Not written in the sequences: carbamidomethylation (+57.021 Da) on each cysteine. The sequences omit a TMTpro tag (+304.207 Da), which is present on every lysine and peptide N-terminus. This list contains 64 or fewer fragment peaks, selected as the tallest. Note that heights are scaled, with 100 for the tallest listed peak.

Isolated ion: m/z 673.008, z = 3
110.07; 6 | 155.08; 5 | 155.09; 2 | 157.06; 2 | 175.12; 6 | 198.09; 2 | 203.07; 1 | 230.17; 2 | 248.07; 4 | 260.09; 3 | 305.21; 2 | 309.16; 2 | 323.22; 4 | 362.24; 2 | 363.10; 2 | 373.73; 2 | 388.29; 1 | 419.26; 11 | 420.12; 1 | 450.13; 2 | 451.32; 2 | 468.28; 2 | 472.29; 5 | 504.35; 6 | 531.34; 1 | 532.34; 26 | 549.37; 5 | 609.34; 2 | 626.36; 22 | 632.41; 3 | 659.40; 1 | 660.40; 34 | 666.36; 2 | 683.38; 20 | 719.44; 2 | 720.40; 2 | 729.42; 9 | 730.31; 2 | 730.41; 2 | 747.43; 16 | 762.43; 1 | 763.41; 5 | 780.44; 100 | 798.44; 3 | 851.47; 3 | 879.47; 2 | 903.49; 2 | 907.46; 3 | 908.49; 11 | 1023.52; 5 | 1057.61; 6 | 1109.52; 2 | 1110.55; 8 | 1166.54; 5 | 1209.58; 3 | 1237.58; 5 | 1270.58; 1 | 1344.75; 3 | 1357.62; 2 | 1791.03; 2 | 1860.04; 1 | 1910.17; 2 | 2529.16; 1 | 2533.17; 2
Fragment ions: internal PG = 155.08, y1 = 175.12, internal SD = 203.07, internal SC = 248.07, internal SDG = 260.09, intact tag = 305.21, internal PGPG = 309.16, b1 = 362.24, internal CSD = 363.10, b2 = 419.26, internal CSDG = 420.12, internal SCSD = 450.13, y4 = 472.29, a3 = 504.35, b3 = 532.34, y6-NH3 = 609.34, y6 = 626.36, a4 = 632.41, b4 = 660.40, y7-NH3 = 666.36, y7 = 683.38, a5 = 719.44, b5-H2O = 729.42, b5-NH3 = 730.41, b5 = 747.43, y8-H2O = 762.43, y8-NH3 = 763.41, y8 = 780.44, y9 = 851.47, a6 = 879.47, b6 = 907.46, y10 = 908.49, y11 = 1023.52, b8 = 1109.52, y12 = 1110.55, b9 = 1166.54, a10 = 1209.58, b10 = 1237.58, y13 = 1270.58, y14 = 1357.62
Possible sequences:
1. GGLQSCSDGAPGPGPSLR - 0.99
Modified residues: only the fixed ones; Matched intensity: 86%; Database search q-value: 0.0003

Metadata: The sample under study is from Rattus norvegicus. The proteins underwent trypsin digestion. The mass spectrometer used for acquisition was Q Exactive HF.